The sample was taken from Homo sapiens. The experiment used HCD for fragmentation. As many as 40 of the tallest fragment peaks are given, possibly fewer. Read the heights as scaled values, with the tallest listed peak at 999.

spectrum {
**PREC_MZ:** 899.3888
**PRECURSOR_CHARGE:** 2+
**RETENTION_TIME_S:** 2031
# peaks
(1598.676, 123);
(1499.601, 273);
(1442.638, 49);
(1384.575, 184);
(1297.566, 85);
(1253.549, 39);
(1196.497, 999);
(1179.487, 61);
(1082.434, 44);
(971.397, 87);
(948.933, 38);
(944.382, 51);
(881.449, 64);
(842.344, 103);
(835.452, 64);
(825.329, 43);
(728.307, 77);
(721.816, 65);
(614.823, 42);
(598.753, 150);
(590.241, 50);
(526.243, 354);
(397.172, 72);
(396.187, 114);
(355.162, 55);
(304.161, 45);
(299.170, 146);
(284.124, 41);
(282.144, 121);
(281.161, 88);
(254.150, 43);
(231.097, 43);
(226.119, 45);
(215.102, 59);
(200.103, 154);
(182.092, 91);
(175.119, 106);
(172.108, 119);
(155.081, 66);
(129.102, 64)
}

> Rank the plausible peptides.
QAVDSTPQENSDGMYR
P(correct): 0.99

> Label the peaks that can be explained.
172.11: a2
175.12: y1
182.09: b2-18
200.10: b2
215.10: VD internal
226.12: PQ internal
281.16: b3-18
282.14: b3-17
299.17: b3
355.16: PQE internal
396.19: b4-18
397.17: b4-17
526.24: y4
590.24: y10-17^2
598.75: y10^2
728.31: y6
842.34: y7
1196.50: y10
1384.58: y12
1499.60: y13
1598.68: y14

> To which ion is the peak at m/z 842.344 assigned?
The peak at m/z 842.344 is y7: the last 7 residues (NSDGMYR), charge 1+.

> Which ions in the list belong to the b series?
b2 and b3.